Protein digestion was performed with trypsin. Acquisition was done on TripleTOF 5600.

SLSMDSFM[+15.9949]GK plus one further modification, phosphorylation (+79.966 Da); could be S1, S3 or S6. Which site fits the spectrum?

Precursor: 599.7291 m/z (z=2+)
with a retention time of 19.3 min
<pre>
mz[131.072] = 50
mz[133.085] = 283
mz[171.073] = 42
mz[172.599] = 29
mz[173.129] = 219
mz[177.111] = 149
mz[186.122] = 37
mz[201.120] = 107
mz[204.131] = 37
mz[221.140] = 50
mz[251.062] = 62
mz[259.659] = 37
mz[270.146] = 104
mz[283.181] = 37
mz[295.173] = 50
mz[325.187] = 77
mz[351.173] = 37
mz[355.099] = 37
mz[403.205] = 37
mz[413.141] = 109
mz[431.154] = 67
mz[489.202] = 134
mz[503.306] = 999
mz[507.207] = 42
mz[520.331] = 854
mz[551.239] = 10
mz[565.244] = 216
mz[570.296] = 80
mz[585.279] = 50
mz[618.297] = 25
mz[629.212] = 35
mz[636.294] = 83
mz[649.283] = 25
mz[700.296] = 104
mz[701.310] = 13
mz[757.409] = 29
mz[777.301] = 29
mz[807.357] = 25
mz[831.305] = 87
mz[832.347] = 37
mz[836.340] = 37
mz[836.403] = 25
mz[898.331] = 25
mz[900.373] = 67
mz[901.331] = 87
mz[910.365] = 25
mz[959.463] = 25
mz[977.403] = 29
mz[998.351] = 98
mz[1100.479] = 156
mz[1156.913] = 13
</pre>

Checked against b2 at 201.120 and y8 at 998.351: S3 fits, no fit for S1. S3 accounts for y5 at 585.279 and y6 at 700.296, which S6 cannot do. The answer is S3, corresponding to SLS[+79.9663]MDSFM[+15.9949]GK.

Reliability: almost certain, 98%
Marked peaks:
- 173.13: a2
- 186.12: y2-18
- 201.12: b2
- 204.13: y2
- 270.15: b3-98
- 351.17: y3
- 585.28: y5
- 700.30: y6
- 900.37: y8-98
- 998.35: y8